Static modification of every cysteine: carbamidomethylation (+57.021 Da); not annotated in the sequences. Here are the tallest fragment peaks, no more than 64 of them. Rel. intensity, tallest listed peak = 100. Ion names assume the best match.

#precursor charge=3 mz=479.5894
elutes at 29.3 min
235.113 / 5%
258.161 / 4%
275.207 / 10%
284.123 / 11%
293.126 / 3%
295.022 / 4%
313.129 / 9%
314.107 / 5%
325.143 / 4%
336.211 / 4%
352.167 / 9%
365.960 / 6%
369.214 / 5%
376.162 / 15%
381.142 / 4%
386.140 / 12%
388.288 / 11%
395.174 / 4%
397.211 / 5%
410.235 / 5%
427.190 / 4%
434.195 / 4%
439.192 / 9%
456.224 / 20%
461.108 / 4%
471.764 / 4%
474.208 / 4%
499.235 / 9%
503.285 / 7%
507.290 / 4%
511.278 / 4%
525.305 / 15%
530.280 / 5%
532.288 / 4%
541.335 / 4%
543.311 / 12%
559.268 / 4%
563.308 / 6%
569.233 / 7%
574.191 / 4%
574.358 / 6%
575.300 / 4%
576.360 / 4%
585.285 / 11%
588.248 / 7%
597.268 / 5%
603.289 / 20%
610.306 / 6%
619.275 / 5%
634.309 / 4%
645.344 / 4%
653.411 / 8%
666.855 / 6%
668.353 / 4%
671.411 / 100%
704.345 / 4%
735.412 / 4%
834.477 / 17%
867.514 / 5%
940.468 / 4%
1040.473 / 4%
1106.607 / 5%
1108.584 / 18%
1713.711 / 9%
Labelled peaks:
275.207	y(2)
388.288	y(3)
574.358	y(5)
671.411	y(6)
336.211	y(6)²⁺
834.477	y(7)
456.224	b(4)
603.289	b(5)
653.411	y(6)-H2O
439.192	b(4)-NH3
585.285	b(5)-H2O
575.300	a(5)
284.123	internal PAD
376.162	internal NNF
397.211	internal PADI
525.305	internal PADIK
Candidate sequences:
1. NLNNFYPADIKK (secure, 99%)
PTMs: none
Formula: C66H101N17O19
Monoisotopic mass: 1435.7460 Da
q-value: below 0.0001
Observed mass: 1435.746 Da

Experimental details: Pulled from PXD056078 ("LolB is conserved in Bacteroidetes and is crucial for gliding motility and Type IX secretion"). The origin of the sample is Flavobacterium johnsoniae. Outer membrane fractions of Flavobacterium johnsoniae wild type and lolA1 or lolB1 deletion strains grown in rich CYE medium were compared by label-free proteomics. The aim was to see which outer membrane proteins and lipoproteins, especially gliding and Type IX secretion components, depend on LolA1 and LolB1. Proteins were subjected to digestion with trypsin. The experiment used timsTOF Pro as its mass spectrometer.